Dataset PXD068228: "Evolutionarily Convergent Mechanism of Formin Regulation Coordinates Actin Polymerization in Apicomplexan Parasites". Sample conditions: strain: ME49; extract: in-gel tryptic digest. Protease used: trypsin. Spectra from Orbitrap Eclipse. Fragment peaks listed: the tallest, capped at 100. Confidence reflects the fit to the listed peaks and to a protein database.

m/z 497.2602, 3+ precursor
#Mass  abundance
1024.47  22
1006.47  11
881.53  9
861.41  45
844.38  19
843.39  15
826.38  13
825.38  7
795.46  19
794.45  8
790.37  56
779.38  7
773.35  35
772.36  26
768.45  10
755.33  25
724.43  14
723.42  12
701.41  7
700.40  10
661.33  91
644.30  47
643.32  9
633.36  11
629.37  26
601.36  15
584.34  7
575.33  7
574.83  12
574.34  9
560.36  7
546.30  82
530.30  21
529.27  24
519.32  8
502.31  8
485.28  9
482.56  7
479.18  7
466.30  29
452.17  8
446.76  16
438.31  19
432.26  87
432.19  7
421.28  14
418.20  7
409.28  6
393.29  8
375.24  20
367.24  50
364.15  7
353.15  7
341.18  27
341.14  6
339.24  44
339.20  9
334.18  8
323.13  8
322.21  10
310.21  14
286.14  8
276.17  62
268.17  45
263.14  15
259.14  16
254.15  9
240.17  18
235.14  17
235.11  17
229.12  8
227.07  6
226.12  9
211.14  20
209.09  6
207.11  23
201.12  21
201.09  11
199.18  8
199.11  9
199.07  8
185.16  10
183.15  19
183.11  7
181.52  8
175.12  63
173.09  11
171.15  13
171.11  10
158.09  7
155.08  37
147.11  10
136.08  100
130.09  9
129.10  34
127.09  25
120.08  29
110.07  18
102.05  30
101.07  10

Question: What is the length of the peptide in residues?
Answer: Length: 14 residues.

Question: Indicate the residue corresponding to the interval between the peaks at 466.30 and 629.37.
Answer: The peaks are 163.07 apart, matching tyrosine (Y) with residue mass 163.06.

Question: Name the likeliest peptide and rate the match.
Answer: GPLVVYAEDNGVTR
Conf.: 0.99

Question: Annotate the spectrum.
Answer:
E immonium	102.05
a2	127.09
Y immonium	136.08
b2	155.08
y1-NH3	158.09
int AE-CO	173.09
y1	175.12
int VT-H2O	183.11
int PL-CO	183.15
int AE	201.09
int VT	201.12
int YA-CO	207.11
int PL	211.14
int YA	235.11
int VY-CO	235.14
a3	240.17
y2-NH3	259.14
int VY	263.14
b3	268.17
y2	276.17
int PLV	310.21
int VYA	334.18
a4	339.24
int YAE	364.15
b4	367.24
y3	375.24
int PLVV	409.28
y4	432.26
a5	438.31
b5	466.30
int YAED	479.18
y5-NH3	529.27
y5	546.30
b6	629.37
y6-H2O	643.32
y6-NH3	644.30
y6	661.33
b7	700.40
y7-H2O	772.36
y7-NH3	773.35
y7	790.37
y8-H2O	843.39
y8-NH3	844.38
y8	861.41
y9-H2O	1006.47
y9	1024.47

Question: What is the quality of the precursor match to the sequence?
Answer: The computed m/z is 497.2597; the error is therefore +1.0 ppm.

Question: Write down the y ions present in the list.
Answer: y1, y2, y3, y4, y5, y6, y7, y8 and y9.